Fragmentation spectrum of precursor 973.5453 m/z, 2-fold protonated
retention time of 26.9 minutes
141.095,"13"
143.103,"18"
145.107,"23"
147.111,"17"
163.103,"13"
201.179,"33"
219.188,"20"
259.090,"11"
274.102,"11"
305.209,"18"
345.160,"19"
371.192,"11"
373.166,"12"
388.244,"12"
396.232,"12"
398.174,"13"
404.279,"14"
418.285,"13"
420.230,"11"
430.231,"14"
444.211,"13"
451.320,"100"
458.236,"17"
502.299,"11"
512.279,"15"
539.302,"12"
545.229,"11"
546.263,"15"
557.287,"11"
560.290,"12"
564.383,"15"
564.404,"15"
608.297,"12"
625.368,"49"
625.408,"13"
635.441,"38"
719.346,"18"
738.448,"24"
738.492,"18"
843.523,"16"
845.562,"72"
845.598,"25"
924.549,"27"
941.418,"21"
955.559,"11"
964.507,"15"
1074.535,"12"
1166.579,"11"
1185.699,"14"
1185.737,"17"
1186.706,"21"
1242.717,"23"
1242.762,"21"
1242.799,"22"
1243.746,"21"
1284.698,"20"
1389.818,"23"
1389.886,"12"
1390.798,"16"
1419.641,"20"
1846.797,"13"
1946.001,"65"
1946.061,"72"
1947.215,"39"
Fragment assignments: y1 = 451.320, y2 = 564.404, y3 = 635.441, y5 = 845.562, y8 = 1185.699, y9 = 1242.717, y10 = 1389.818, b6 = 557.287, internal SGE = 274.102, intact tag = 305.209
Peptide call: LASGEVFGPDQPIALK(itraq8) (90%)
Calculated monoisotopic mass: 1945.0827 Da | Precursor mass error: -3.4 ppm | Explained intensity: 24% | Cleavages seen: 7 of 15 | Order not shown by the fragments: L1-V6, P9-Q11, P12-I13

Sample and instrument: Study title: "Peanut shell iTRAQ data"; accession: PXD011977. Sample organism: Arachis hypogaea. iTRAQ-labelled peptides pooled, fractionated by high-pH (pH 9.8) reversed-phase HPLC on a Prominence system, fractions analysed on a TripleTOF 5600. Sample conditions: run type: fraction series; material: shell; extract: high-pH reversed-phase peptide fraction; itraq channels: mixed treatment conditions. Digested with trypsin. Instrument | TripleTOF 5600.